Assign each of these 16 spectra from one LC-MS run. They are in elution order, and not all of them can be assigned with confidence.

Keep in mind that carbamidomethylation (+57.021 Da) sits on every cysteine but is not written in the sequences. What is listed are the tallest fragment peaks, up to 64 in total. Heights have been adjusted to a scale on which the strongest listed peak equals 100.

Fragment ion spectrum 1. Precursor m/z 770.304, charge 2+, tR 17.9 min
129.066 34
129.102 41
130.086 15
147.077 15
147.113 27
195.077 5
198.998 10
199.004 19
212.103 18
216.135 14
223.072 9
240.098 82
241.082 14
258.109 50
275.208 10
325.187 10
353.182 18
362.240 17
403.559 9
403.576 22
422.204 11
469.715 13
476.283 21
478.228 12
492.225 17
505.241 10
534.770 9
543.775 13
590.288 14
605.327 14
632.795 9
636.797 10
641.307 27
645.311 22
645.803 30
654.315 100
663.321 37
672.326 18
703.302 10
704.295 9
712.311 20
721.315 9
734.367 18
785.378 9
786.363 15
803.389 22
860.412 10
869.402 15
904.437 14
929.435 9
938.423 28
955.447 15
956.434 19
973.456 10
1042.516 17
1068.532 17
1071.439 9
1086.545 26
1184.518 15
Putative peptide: EQLS(+79.97)TS(+79.97)EENSKK (probable, 90%) or EQLS(+79.97)T(+79.97)SEENSKK (unlikely, 10%)
Positional isomers that this scan does not fully resolve.
Formula: C55H96N16O31P2; Calculated mass: 1538.5903 Da; From protein: Alpha-S2-casein (CSN1S2, P02663); Position in protein: 141-152; Neutral mass: 1538.593 Da
Annotation under the best match:
129.10 → y1-H2O
130.09 → y1-NH3
147.11 → y1
240.10 → b2-H2O
241.08 → b2-NH3
258.11 → b2
275.21 → y2
353.18 → b3-H2O
362.24 → y3
476.28 → y4
605.33 → y5
721.32 → parent-H3PO4^2+
734.37 → y6
803.39 → y7-H3PO4
904.44 → y8-H3PO4
1071.44 → y9-H3PO4
1184.52 → y10-H3PO4

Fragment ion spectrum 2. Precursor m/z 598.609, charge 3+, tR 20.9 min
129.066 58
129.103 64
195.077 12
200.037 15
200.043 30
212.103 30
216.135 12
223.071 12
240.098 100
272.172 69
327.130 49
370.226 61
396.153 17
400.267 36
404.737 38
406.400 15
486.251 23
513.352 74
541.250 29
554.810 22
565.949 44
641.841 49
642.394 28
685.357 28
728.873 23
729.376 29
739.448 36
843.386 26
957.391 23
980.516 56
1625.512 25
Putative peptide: (-17.03)-QQSSSSKGDS(+79.97)PELKPR (confident, 99%)
Formula: C70H117N22O31P; Calculated mass: 1792.7993 Da; From protein: Disabled homolog 2-interacting protein (DAB2IP, Q5VWQ8); Position in protein: 969-984; Neutral mass: 1792.805 Da
Annotation:
212.10 → a2
216.14 → internal SK
223.07 → b2-NH3
240.10 → b2
272.17 → y2
327.13 → b3
370.23 → y6^2+
396.15 → b4-H2O
400.27 → y3
404.74 → y7-H3PO4^2+
513.35 → y4
554.81 → y10-H3PO4^2+
565.95 → parent-H3PO4^3+
641.84 → y12-H3PO4^2+
642.39 → y5
685.36 → y13-H3PO4^2+
728.87 → y14-H3PO4^2+
729.38 → y14-H3PO4^2+ iso1
739.45 → y6
957.39 → b10-H3PO4
980.52 → y9-H3PO4

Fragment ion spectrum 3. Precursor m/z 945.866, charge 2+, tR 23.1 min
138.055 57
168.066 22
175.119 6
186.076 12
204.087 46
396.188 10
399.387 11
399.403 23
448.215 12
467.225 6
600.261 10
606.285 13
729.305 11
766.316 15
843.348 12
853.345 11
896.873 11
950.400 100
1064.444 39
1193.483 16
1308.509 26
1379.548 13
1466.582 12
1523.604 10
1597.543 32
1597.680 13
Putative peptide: S(+79.97)LSGSADENPSCGTGSER (likely, 75%) or SLS(+79.97)GSADENPSCGTGSER (unlikely, 25%)
Positional isomers that this scan does not fully resolve.
From protein: EZH inhibitory protein (EZHIP, Q86X51); Position in protein: 361-378; Neutral mass: 1889.717 Da
Annotation under the best match:
175.12 → y1
448.22 → y4
600.26 → b7-H3PO4
606.29 → y6
729.31 → b8-H3PO4
766.32 → y7
843.35 → b9-H3PO4
853.35 → y8
896.87 → parent-H3PO4^2+
950.40 → y9
1064.44 → y10
1193.48 → y11
1308.51 → y12
1379.55 → y13
1466.58 → y14
1523.60 → y15

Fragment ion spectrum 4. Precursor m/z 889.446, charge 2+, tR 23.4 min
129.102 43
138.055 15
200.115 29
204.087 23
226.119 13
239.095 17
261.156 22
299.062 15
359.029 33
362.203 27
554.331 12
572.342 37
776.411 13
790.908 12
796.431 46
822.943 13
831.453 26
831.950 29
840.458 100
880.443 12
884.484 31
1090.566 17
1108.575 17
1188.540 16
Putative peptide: KVDVERS(+79.97)PGGTPLTNK (probable, 90%)
Formula: C72H125N22O28P; Calculated mass: 1776.8771 Da; From protein: Proline-rich protein 11 (PRR11, Q96HE9); Position in protein: 301-316; Neutral mass: 1776.877 Da
Annotation:
129.10 → y1-H2O
261.16 → y2
362.20 → y3
554.33 → y5-H2O
572.34 → y5
776.41 → y15-H3PO4^2+
796.43 → b7-H3PO4
840.46 → parent-H3PO4^2+
880.44 → parent-H2O^2+
884.48 → y9
1108.58 → b11-H3PO4
1188.54 → b11-H2O

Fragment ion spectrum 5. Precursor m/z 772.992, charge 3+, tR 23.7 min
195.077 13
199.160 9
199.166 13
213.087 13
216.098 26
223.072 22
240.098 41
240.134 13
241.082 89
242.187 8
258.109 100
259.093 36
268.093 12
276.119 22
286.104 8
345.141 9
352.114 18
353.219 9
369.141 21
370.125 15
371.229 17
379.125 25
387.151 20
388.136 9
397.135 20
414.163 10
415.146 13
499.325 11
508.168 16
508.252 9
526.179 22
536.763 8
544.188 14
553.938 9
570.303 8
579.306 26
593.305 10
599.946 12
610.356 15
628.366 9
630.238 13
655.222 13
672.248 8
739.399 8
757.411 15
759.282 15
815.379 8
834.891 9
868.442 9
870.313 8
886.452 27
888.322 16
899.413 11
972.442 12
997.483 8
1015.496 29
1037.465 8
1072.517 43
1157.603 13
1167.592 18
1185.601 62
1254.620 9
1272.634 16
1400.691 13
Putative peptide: KLEKEEEEGISQES(+79.97)SEEEQ (likely, 65%) or KLEKEEEEGISQESS(+79.97)EEEQ (unlikely, 30%)
Positional isomers that this scan does not fully resolve.
From protein: High mobility group protein HMG-I/HMG-Y (HMGA1, P17096); Position in protein: 89-107; Neutral mass: 2315.954 Da
Annotation under the best match:
216.10 → internal SQ
242.19 → b2
258.11 → y2-H2O
259.09 → y2-NH3
276.12 → y2
345.14 → internal SQE
353.22 → b3-H2O
371.23 → b3
387.15 → y3-H2O
388.14 → y3-NH3
499.33 → b4
508.25 → b8^2+
536.76 → b9^2+
593.31 → b10^2+
610.36 → b5-H2O
628.37 → b5
739.40 → b6-H2O
757.41 → b6
868.44 → b7-H2O
886.45 → b7
972.44 → b17-H3PO4^2+
997.48 → b8-H2O
1015.50 → b8
1072.52 → b9
1157.60 → a10
1167.59 → b10-H2O
1185.60 → b10
1254.62 → b11-H2O
1272.63 → b11
1400.69 → b12

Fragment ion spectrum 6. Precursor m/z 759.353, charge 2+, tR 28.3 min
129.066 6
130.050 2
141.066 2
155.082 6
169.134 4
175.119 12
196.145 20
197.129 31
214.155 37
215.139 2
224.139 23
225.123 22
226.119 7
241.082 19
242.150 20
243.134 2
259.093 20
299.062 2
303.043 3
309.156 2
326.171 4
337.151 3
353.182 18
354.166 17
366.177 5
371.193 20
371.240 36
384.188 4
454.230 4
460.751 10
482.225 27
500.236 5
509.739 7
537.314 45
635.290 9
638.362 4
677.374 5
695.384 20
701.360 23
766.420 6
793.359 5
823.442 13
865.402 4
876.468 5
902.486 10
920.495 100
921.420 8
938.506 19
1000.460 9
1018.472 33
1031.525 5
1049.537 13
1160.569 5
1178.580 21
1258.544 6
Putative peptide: QLEEPGAGTPS(+79.97)PVR (confident, 99%)
Formula: C61H101N18O25P; Calculated mass: 1516.6923 Da; Neutral mass: 1516.691 Da
Annotation:
129.07 → internal GA
155.08 → internal PG
169.13 → internal PV-CO
175.12 → y1
197.13 → internal PV
214.16 → a2
215.14 → internal LE-CO
224.14 → b2-H2O
225.12 → b2-NH3
226.12 → internal PGA
241.08 → internal EE-H2O
242.15 → b2
243.13 → internal LE
259.09 → internal EE
353.18 → b3-H2O
354.17 → b3-NH3
371.19 → b3
371.24 → y3
384.19 → internal PGAGT
460.75 → y10-H3PO4^2+
482.23 → b4-H2O
500.24 → b4
509.74 → y10^2+
537.31 → y5-H3PO4
635.29 → y5
638.36 → y6-H3PO4
695.38 → y7-H3PO4
766.42 → y8-H3PO4
793.36 → y7
823.44 → y9-H3PO4
865.40 → b9-H2O
920.50 → y10-H3PO4
921.42 → y9
1000.46 → y10-H2O
1018.47 → y10
1049.54 → y11-H3PO4
1178.58 → y12-H3PO4
1258.54 → y12-H2O

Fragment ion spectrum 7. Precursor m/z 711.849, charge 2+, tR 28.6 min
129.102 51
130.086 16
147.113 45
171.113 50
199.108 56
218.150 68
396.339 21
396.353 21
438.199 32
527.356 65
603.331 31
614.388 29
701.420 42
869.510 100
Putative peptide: TPTSS(+79.97)PASSPLVAK (likely, 70%) or TPTS(+79.97)SPASSPLVAK (unlikely, 15%) or TPT(+79.97)SSPASSPLVAK (unlikely, 10%)
Positional isomers that this scan does not fully resolve.
From protein: Ribosomal RNA processing protein 1 homolog B (RRP1B, Q14684); Position in protein: 728-741; Neutral mass: 1421.683 Da
Annotation under the best match:
129.10 → y1-H2O
130.09 → y1-NH3
147.11 → y1
171.11 → a2
199.11 → b2
218.15 → y2
527.36 → y5
614.39 → y6
701.42 → y7
869.51 → y9

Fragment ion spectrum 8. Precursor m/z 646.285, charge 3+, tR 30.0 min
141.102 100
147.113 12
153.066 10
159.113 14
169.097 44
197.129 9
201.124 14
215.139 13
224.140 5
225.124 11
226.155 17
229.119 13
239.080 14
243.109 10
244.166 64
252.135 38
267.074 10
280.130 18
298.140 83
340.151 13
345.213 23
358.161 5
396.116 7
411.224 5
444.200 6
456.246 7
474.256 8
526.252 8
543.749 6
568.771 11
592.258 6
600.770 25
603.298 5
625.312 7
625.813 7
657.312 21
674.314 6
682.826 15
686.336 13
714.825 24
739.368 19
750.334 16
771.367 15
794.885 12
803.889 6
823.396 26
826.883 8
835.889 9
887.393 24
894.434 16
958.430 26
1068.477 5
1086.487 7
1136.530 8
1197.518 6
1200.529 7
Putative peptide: S(+79.97)VELDLNQAHM(+15.99)EETPK (confident, 99%)
Formula: C77H126N21O33PS; Calculated mass: 1935.8285 Da; From protein: Maternal embryonic leucine zipper kinase (MELK, Q14680); Position in protein: 505-520; Neutral mass: 1935.833 Da
Annotation:
147.11 → y1
169.10 → b2-H3PO4
226.16 → y2-H2O
229.12 → y4-NH3^2+
239.08 → a2
243.11 → internal NQ
244.17 → y2
267.07 → b2
298.14 → b3-H3PO4
340.15 → internal ELD-H2O
345.21 → y3
358.16 → internal ELD
396.12 → b3
411.22 → b4-H3PO4
444.20 → y7^2+
456.25 → y4-H2O
474.26 → y4
526.25 → b5-H3PO4
543.75 → y9^2+
568.77 → y10-CH4SO^2+
592.26 → y10-NH3^2+
600.77 → y10^2+
603.30 → y5
625.31 → y11-CH4SO^2+
625.81 → y11-CH4SO^2+ iso1
657.31 → y11^2+
682.83 → y12-CH4SO^2+
686.34 → y6-CH4SO
714.83 → y12^2+
739.37 → y13-CH4SO^2+
750.33 → y6
771.37 → y13^2+
803.89 → y14-CH4SO^2+
823.40 → y7-CH4SO
826.88 → y14-H2O^2+
835.89 → y14^2+
887.39 → y7
894.43 → y8-CH4SO
958.43 → y8
1068.48 → y9-H2O
1086.49 → y9
1136.53 → y10-CH4SO
1200.53 → y10

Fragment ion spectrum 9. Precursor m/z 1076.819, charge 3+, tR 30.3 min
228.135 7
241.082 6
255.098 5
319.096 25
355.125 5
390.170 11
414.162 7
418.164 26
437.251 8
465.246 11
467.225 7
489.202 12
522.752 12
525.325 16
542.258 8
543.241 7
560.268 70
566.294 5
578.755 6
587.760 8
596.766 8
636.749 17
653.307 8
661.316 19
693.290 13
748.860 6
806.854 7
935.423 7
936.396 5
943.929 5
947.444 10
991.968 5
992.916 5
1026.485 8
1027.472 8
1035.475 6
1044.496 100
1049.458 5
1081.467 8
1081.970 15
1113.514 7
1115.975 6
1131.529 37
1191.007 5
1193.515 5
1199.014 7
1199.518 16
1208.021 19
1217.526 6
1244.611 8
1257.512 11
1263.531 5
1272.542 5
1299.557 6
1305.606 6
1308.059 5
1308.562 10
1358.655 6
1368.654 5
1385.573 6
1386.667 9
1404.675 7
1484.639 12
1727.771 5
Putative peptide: VDLHTS(+79.97)GEHSELVQEENLSPGTQTPSNDK (possible, 60%) or VDLHTSGEHS(+79.97)ELVQEENLSPGTQTPSNDK (unlikely, 25%) or none of these (unlikely, 15%)
Positional isomers that this scan does not fully resolve.
From protein: Zinc finger protein 281 (ZNF281, Q9Y2X9); Position in protein: 633-661; Neutral mass: 3227.435 Da
Annotation under the best match:
228.14 → internal VQ
414.16 → internal PSND
437.25 → a4
465.25 → b4
467.23 → internal DLHT
522.75 → y10^2+
542.26 → y5-H2O
543.24 → y5-NH3
560.27 → y5
566.29 → b5
587.76 → b11-H3PO4^2+
636.75 → b11^2+
661.32 → y6
693.29 → b12^2+
806.85 → b14^2+
943.93 → b17-H3PO4^2+
947.44 → y9
992.92 → b17^2+
1026.49 → y10-H2O
1027.47 → y10-NH3
1044.50 → y10
1049.46 → b18^2+
1113.51 → y11-H2O
1131.53 → y11
1244.61 → y12
1358.66 → y13
1385.57 → b12
1386.67 → b13-H3PO4
1484.64 → b13
1727.77 → y16-NH3

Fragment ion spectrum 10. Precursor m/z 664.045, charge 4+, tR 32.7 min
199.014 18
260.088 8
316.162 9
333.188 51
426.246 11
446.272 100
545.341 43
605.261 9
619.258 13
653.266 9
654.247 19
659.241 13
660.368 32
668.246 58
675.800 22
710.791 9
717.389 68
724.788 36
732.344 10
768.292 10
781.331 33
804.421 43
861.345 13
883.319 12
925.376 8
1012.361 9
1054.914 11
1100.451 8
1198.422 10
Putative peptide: TRS(+79.97)VEDDEEGHLICQSGDVLSAR (probable, 95%)
Formula: C103H170N33O45PS; Calculated mass: 2652.1487 Da; From protein: Dual specificity protein kinase CLK1 (CLK1, P49759); Position in protein: 138-160; Neutral mass: 2652.151 Da
Annotation:
260.09 → internal SGD
316.16 → y3-NH3
333.19 → y3
426.25 → b4-H3PO4
446.27 → y4
545.34 → y5
619.26 → b11-H3PO4^2+
653.27 → b5
659.24 → b11-H2O^2+
660.37 → y6
668.25 → b11^2+
675.80 → b12-H3PO4^2+
717.39 → y7
724.79 → b12^2+
732.34 → b13-H3PO4^2+
768.29 → b6
781.33 → b13^2+
804.42 → y8
861.35 → b14^2+
883.32 → b7
925.38 → b15^2+
1012.36 → b8
1054.91 → b18^2+
1100.45 → b10-H3PO4
1198.42 → b10

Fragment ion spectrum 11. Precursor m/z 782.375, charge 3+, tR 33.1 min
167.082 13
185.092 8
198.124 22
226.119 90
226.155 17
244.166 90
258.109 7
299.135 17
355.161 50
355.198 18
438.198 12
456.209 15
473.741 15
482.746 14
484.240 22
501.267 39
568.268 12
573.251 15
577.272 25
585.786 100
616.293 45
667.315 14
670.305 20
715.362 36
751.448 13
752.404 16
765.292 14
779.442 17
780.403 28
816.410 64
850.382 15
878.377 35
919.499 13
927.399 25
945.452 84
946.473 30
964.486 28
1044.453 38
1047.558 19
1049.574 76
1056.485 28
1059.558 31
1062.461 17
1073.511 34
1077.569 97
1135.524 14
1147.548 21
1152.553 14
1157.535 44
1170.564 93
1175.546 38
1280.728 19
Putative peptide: ASAS(+79.97)PDRIPSLPQETVDQEPK (likely, 80%) or AS(+79.97)ASPDRIPSLPQETVDQEPK (unlikely, 20%)
Positional isomers that this scan does not fully resolve.
From protein: Polycomb group protein ASXL1 (ASXL1, Q8IXJ9); Position in protein: 500-520; Neutral mass: 2344.103 Da
Annotation under the best match:
167.08 → internal PS-H2O
185.09 → internal PS
198.12 → internal PQ-CO
226.12 → internal PQ
226.16 → y2-H2O
244.17 → y2
258.11 → internal QE
299.14 → b4-H3PO4
355.16 → internal PQE
355.20 → y3-H2O
456.21 → internal PQET
482.75 → b10-H3PO4^2+
484.24 → y4-NH3
501.27 → y4
577.27 → y10-NH3^2+
585.79 → y10^2+
616.29 → y5
667.32 → b7-H3PO4
670.31 → internal PQETVD
715.36 → y6
765.29 → b7
780.40 → b8-H3PO4
816.41 → y7
850.38 → a8
878.38 → b8
945.45 → y8
964.49 → b10-H3PO4
1044.45 → b10-H2O
1056.49 → y9-NH3
1062.46 → b10
1073.51 → y9
1077.57 → b11-H3PO4
1147.55 → a11
1152.55 → y10-H2O
1157.54 → b11-H2O
1170.56 → y10
1175.55 → b11

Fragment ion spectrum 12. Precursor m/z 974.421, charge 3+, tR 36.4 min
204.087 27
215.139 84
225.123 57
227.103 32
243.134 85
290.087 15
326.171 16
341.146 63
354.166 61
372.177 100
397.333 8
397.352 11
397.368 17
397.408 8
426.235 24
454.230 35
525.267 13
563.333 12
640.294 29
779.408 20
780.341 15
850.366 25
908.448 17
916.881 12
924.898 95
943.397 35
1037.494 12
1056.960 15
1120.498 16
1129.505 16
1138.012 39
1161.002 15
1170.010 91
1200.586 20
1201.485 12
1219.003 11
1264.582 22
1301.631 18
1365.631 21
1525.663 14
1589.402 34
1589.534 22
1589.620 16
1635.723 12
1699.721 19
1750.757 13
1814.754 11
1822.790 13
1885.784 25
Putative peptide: ELELPENIADSSCTGS(+79.97)TEESEM(+15.99)LKR (likely, 65%) or ELELPENIADSSCTGST(+79.97)EESEM(+15.99)LKR (unlikely, 30%)
Positional isomers that this scan does not fully resolve.
From protein: Mitogen-activated protein kinase kinase kinase 8 (MAP3K8, P41279); Position in protein: 416-440; Neutral mass: 2920.241 Da
Annotation under the best match:
215.14 → a2
225.12 → b2-H2O
227.10 → internal PE
243.13 → b2
341.15 → internal PEN
354.17 → b3-H2O
372.18 → b3
454.23 → internal LPEN
525.27 → internal PENIA
563.33 → y4
640.29 → internal PENIAD
779.41 → y6
850.37 → y15-H3PO4^2+
908.45 → y7
943.40 → y17-H3PO4^2+
1037.49 → y8
1056.96 → y19-H3PO4^2+
1170.01 → y21-H3PO4^2+
1219.00 → y21^2+
1264.58 → y11-H3PO4
1365.63 → y12-H3PO4
1525.66 → y13-H3PO4
1699.72 → y15-H3PO4
1814.75 → y16-H3PO4
1885.78 → y17-H3PO4

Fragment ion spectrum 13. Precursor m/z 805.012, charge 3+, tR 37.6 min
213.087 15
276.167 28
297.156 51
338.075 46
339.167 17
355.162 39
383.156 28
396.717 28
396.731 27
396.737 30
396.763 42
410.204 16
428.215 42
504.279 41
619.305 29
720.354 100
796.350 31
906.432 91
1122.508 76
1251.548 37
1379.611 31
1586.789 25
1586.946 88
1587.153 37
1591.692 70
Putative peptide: S(+79.97)STVAPAQPDGAESEWTDVETR (possible, 55%) or SS(+79.97)TVAPAQPDGAESEWTDVETR (unlikely, 20%) or SST(+79.97)VAPAQPDGAESEWTDVETR (unlikely, 15%)
Positional isomers that this scan does not fully resolve.
From protein: Kinesin-like protein KIF23 (KIF23, Q02241); Position in protein: 911-932; Neutral mass: 2412.014 Da
Annotation under the best match:
213.09 → internal PD
276.17 → y2
297.16 → internal PAQ
338.08 → b3-H2O
428.22 → b5-H3PO4
504.28 → y4
619.31 → y5
720.35 → y6
796.35 → y14^2+
906.43 → y7
1122.51 → y9
1251.55 → y10
1379.61 → y12
1591.69 → y14

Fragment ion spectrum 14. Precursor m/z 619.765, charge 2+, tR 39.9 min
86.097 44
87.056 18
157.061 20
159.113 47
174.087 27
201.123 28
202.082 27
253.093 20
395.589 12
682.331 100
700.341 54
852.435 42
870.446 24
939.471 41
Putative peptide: NSS(+79.97)GLGFSFSR (possible, 50%) or NSSGLGFS(+79.97)FSR (unlikely, 20%) or NSSGLGFSFS(+79.97)R (unlikely, 20%)
Positional isomers that this scan does not fully resolve.
From protein: Tyrosine-protein phosphatase non-receptor type 13 (PTPN13, Q12923); Position in protein: 1507-1517; Neutral mass: 1237.515 Da
Annotation under the best match:
86.10 → immonium L/I
87.06 → a1
174.09 → a2
202.08 → b2
682.33 → y6-H2O
700.34 → y6
852.44 → y8-H2O
870.45 → y8
939.47 → y9-H3PO4

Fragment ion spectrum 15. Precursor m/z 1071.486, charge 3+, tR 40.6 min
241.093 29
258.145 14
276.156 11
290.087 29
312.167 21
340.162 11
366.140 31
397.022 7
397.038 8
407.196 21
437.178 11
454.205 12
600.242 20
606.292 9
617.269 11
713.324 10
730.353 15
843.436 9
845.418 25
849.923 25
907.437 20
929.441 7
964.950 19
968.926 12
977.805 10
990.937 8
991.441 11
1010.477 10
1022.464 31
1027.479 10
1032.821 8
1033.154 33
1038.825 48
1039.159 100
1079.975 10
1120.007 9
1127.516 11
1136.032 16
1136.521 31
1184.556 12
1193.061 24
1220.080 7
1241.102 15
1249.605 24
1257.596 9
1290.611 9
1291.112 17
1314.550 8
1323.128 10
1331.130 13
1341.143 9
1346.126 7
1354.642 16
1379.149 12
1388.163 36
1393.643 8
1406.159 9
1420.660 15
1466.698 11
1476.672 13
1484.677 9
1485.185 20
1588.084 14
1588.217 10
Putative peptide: NS(+79.97)GVNYLILDDDDRERPWEPAAAQMEK (confident, 99%)
Formula: C134H207N38O50PS; Calculated mass: 3211.4282 Da; From protein: Breast cancer anti-estrogen resistance protein 3 (BCAR3, O75815); Position in protein: 470-496; Neutral mass: 3211.436 Da
Annotation:
241.09 → b3-H3PO4
258.15 → y2-H2O
276.16 → y2
340.16 → b4-H3PO4
407.20 → y3
454.21 → b5-H3PO4
606.29 → y5
617.27 → b6-H3PO4
730.35 → b7-H3PO4
843.44 → b8-H3PO4
845.42 → y8
849.92 → y14^2+
907.44 → y15^2+
929.44 → b16-H3PO4^2+
964.95 → y16^2+
977.81 → y25^3+
1022.46 → y17^2+
1038.83 → parent-H3PO4^3+
1039.16 → parent-H3PO4^3+ iso1
1079.98 → y18^2+
1127.52 → y19-H2O^2+
1136.52 → y19^2+
1184.56 → y20-NH3^2+
1193.06 → y20^2+
1241.10 → y21-NH3^2+
1249.61 → y21^2+
1257.60 → y11
1290.61 → b23-H3PO4^2+
1291.11 → b23-H3PO4^2+ iso1
1331.13 → y22^2+
1354.64 → b24-H3PO4^2+
1379.15 → y23-H2O^2+
1388.16 → y23^2+
1484.68 → b26-H3PO4^2+
1485.19 → b26-H3PO4^2+ iso1

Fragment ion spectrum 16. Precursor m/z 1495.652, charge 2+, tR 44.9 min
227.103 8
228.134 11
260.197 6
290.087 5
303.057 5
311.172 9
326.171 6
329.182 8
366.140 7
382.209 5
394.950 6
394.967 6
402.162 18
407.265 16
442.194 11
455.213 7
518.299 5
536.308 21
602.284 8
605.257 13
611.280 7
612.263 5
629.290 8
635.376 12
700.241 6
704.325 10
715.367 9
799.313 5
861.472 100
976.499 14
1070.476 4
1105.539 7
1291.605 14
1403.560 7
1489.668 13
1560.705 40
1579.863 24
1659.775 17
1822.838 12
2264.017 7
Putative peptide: NLTANDPSQEYVAS(+79.97)EGEEDPEVEFLK (confident, 99%)
Formula: C125H189N30O53P; Calculated mass: 2989.2754 Da; From protein: Corepressor interacting with RBPJ 1 (CIR1, Q86X95); Position in protein: 189-214; Neutral mass: 2989.289 Da
Annotation:
227.10 → internal PE
228.13 → b2
260.20 → y2
311.17 → b3-H2O
326.17 → internal PEV
329.18 → b3
382.21 → b4-H2O
402.16 → internal TAND
407.27 → y3
442.19 → internal PSQE
455.21 → internal PEVE
518.30 → y4-H2O
536.31 → y4
602.28 → internal PEVEF
605.26 → internal PSQEY
611.28 → b6-H2O
612.26 → b6-NH3
629.29 → b6
635.38 → y5
704.33 → internal PSQEYV
715.37 → internal PEVEFL
861.47 → y7
976.50 → y8
1070.48 → b10
1105.54 → y9
1291.61 → y11
1489.67 → y13-H3PO4
1560.71 → y14-H3PO4
1659.78 → y15-H3PO4
1822.84 → y16-H3PO4
2264.02 → y20-H3PO4

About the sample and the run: organism=Homo sapiens. The study examines how the DNA double strand break inducer etoposide changes phosphorylation of the NF-kB subunit RelA and its binding partners over time in U2OS cells. HA-RelA was immunoprecipitated from cells treated with etoposide for 30, 60 or 120 min or with DMSO vehicle, with three biological replicates each. Phosphopeptides were then quantified label-free. Recorded for this sample: strain: U2OS; material: cells; genotype: stable HA-RelA expression; treatment: vehicle (DMSO); dose: 0.1% DMSO; time: 120 min; medium: DMEM with 10% FBS; extract: anti-HA RelA immunoprecipitation, TiO2 phosphopeptide enrichment. The enzyme used for digestion was trypsin. Tandem mass spectra were obtained on Q Exactive HF by means of HCD fragmentation.